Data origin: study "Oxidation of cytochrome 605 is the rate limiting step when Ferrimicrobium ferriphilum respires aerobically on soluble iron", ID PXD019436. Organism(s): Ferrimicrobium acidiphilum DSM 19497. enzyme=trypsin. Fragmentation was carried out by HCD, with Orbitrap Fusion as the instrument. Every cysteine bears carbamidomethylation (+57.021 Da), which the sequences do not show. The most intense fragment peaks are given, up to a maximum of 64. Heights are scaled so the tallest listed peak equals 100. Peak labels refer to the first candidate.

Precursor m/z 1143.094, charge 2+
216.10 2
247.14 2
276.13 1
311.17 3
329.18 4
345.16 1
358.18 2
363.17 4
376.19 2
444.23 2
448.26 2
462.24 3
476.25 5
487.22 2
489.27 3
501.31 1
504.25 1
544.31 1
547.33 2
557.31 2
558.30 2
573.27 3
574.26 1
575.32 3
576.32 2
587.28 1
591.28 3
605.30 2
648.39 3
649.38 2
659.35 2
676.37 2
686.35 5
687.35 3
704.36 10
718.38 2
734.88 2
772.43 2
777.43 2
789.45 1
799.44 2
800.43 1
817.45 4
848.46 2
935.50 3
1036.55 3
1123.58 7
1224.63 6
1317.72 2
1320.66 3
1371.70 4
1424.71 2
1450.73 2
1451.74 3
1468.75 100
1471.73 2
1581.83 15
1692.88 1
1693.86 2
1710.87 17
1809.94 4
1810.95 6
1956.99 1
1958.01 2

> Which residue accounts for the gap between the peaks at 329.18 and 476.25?
The difference is 147.07, which corresponds to phenylalanine (F), residue mass 147.07.

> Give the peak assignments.
216.10 -> internal SQ; 247.14 -> internal FV; 276.13 -> internal QF; 311.17 -> b3-H2O; 329.18 -> b3; 345.16 -> internal SQF-H2O; 358.18 -> internal FVE-H2O; 363.17 -> internal SQF; 376.19 -> internal FVE; 448.26 -> a4; 462.24 -> internal SQFV; 476.25 -> b4; 489.27 -> internal FVEL; 501.31 -> y4; 504.25 -> internal QFVE; 547.33 -> a5; 557.31 -> b5-H2O; 558.30 -> b5-NH3; 575.32 -> b5; 648.39 -> y5; 676.37 -> a6; 686.35 -> y12++; 704.36 -> b6; 734.88 -> y13++; 777.43 -> y6; 789.45 -> a7; 799.44 -> b7-H2O; 800.43 -> b7-NH3; 817.45 -> b7; 848.46 -> y7; 935.50 -> y8; 1036.55 -> y9; 1123.58 -> y10; 1224.63 -> y11; 1371.70 -> y12; 1450.73 -> y13-H2O; 1451.74 -> y13-NH3; 1468.75 -> y13; 1581.83 -> y14; 1692.88 -> y15-H2O; 1693.86 -> y15-NH3; 1710.87 -> y15; 1809.94 -> y16; 1810.95 -> y16 isotope

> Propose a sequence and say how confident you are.
LSQFVELPFTSTSAEFNVLR (0.99)

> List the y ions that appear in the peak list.
y4, y5, y6, y7, y8, y9, y10, y11, y12, y13, y14, y15 and y16.

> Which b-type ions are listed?
b3, b4, b5, b6 and b7.

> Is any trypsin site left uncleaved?
No missed sites.